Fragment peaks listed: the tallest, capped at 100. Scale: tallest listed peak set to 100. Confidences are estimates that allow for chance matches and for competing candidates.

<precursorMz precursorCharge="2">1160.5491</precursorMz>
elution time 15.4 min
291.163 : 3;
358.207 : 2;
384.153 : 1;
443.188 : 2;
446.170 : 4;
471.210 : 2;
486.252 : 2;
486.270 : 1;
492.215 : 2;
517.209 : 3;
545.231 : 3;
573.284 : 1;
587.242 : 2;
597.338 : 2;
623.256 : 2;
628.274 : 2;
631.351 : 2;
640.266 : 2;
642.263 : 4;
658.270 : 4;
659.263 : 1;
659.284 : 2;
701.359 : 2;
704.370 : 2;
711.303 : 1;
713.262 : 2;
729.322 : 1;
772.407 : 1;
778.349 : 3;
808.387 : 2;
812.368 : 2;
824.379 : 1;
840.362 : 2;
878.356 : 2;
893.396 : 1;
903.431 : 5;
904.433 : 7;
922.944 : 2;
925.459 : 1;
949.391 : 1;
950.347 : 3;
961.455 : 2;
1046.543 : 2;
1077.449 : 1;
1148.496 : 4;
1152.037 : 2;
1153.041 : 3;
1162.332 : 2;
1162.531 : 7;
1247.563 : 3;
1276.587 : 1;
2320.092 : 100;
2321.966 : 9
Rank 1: AADSGNAAAQYQVAVMASQGAGGPK
P(correct): 90%
Formula: C96H154N30O35S
Calculated monoisotopic mass: 2319.0914 Da
Precursor error: -3.3 ppm
Explained intensity: 59%
Bonds covered: 10 of 24
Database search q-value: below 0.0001
Protein match: Sel1 domain protein repeat-containing protein (Amuc_0241, B2UMD5)
Residues: 131-155
Species: Akkermansia muciniphila
Precursor neutral mass: 2319.084 Da
Residues the ladder does not order: A1-A7, Q10-Q12, A14-V15, S18-Q19, G20-A21, G22-K25
What each peak is: 358.207 (y4), 384.153 (b5-H2O), 486.270 (y6), 587.242 (b7), 640.266 (b8-H2O), 658.270 (b8), 701.359 (y8), 711.303 (b9-H2O), 729.322 (b9), 772.407 (y9), 840.362 (b10-NH3), 903.431 (y10), 1148.496 (b12), 1152.037 (precursor-NH3++), 1247.563 (b13), 2320.092 (precursor)

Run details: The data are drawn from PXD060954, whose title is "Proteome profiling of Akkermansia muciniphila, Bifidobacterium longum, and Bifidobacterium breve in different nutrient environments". The biological source of the sample is Akkermansia muciniphila ATCC BAA-835. Enzymatic digestion was performed using trypsin. The peptides were measured on timsTOF Pro.